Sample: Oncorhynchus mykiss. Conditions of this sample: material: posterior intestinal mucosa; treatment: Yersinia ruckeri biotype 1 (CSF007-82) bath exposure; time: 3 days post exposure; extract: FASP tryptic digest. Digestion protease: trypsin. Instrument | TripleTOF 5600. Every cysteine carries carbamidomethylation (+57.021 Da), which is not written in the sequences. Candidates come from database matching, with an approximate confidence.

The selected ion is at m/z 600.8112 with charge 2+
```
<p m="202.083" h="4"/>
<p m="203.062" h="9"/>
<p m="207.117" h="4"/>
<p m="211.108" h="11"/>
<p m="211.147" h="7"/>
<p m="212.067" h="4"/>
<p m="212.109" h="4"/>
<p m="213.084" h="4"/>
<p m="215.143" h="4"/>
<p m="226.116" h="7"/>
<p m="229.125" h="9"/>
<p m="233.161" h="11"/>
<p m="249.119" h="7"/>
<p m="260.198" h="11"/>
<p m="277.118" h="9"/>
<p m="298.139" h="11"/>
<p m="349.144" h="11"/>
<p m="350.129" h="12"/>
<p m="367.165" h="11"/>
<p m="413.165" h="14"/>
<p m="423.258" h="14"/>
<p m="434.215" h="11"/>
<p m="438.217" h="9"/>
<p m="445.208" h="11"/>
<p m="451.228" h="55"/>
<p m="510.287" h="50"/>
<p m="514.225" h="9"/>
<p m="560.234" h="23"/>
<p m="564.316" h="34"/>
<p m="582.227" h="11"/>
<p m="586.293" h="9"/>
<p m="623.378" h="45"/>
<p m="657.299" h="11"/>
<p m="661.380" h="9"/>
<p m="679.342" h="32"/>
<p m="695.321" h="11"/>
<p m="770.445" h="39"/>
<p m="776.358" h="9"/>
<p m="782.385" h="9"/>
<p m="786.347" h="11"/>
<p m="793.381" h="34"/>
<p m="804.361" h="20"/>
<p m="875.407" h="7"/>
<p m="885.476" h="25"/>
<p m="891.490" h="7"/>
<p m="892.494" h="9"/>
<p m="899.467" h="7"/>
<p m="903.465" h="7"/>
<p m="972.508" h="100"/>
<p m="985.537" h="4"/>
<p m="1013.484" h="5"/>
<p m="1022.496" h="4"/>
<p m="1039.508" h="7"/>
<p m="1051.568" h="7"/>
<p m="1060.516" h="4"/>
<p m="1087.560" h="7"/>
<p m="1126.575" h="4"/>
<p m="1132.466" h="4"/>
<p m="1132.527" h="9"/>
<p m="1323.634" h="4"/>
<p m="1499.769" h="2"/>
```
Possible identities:
* EVSDFISYLK (99%)
Elemental formula: C56H85N11O18
Calculated monoisotopic mass: 1199.6074 Da
Explained intensity: 40%
Bonds covered: 7 of 9
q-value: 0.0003
Annotated peaks:
* 211.11 = b2-H2O
* 260.20 = y2
* 298.14 = b3-H2O
* 413.17 = b4-H2O
* 423.26 = y3
* 510.29 = y4
* 560.23 = b5-H2O
* 623.38 = y5
* 770.45 = y6
* 885.48 = y7
* 972.51 = y8